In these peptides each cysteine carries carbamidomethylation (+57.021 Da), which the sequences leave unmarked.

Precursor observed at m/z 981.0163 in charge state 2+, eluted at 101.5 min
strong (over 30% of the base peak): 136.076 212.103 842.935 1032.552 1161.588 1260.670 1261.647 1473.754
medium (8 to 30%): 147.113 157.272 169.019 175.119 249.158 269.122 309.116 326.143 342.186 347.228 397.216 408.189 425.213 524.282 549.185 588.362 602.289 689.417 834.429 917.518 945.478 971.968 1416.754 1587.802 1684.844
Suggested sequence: LYPNGGVVEDEVTLQSIK
Estimated confidence: very strong, 99%
Modified residues: none | Precursor error: +1.4 ppm | Bond coverage: 13 of 17 | Protein: DNA-directed RNA polymerase subunit beta (rpoB, A0ABM5M3Q1) | Residues: 331-348 | Protein's organism: Bacillus atrophaeus | Precursor neutral mass: 1960.018 Da | Residues whose order the peaks leave open: L1-Y2, E11-V12, L14-Q15, S16-I17
Matched peaks: 136.076 immonium Y; 147.113 y1; 212.103 int PN; 249.158 a2; 269.122 int PNG; 326.143 int PNGG; 347.228 y3; 425.213 int PNGGV; 524.282 int PNGGVV; 588.362 y5; 602.289 b6; 689.417 y6; 834.429 y16-NH3++; 842.935 y16++; 917.518 y8; 1032.552 y9; 1161.588 y10; 1260.670 y11; 1416.754 y13; 1473.754 y14; 1587.802 y15; 1684.844 y16

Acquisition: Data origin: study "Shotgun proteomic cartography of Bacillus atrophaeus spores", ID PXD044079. Source species: Bacillus atrophaeus ATCC 9372. Sample details: strain: ATCC 9372; material: spores; extract: SDS-PAGE single band, trypsin digest. Digestion enzyme: trypsin. The experiment used Q Exactive HF as its mass spectrometer.